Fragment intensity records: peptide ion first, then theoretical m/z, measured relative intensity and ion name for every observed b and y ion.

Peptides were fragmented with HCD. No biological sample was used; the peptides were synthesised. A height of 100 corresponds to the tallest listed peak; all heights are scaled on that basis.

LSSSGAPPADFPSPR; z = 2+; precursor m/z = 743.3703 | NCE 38
175.12	4	y1
201.12	8	b2
272.17	7	y2
359.20	2	y3
443.72	18	y8(2+)
456.26	23	y4
492.25	42	y9(2+)
503.25	2	b6
603.32	100	y5
718.35	11	y6
789.39	10	y7
886.44	36	y8
983.49	89	y9
1054.53	6	y10
1111.55	11	y11
1198.59	5	y12
1285.62	3	y13

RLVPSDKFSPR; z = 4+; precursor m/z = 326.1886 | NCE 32
175.12	19	y1
270.19	100	b2
272.17	17	y2
311.83	3	y8(3+)
317.69	8	y5(2+)
359.20	31	y3
369.26	22	b3
375.20	3	y6(2+)
418.72	13	y7(2+)
467.24	12	y8(2+)
506.27	52	y4
634.37	30	y5
749.39	15	y6
836.43	28	y7

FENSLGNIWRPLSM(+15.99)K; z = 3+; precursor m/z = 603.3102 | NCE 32
147.11	17	y1
277.12	100	b2
294.15	11	y2
374.21	4	y6(2+)
381.18	26	y3
391.16	13	b3
467.25	9	y7(2+)
478.19	6	b4
523.79	9	y8(2+)
580.82	13	y9(2+)
591.32	34	y5
609.33	89	y10(2+)
665.87	47	y11(2+)
709.38	47	y12(2+)
714.38	9	b12(2+)
747.42	21	y6
757.89	32	b13(2+)
766.41	94	y13(2+)
830.93	23	y14(2+)
933.50	51	y7
1046.58	13	y8
1160.62	9	y9
1217.65	26	y10
1330.73	4	y11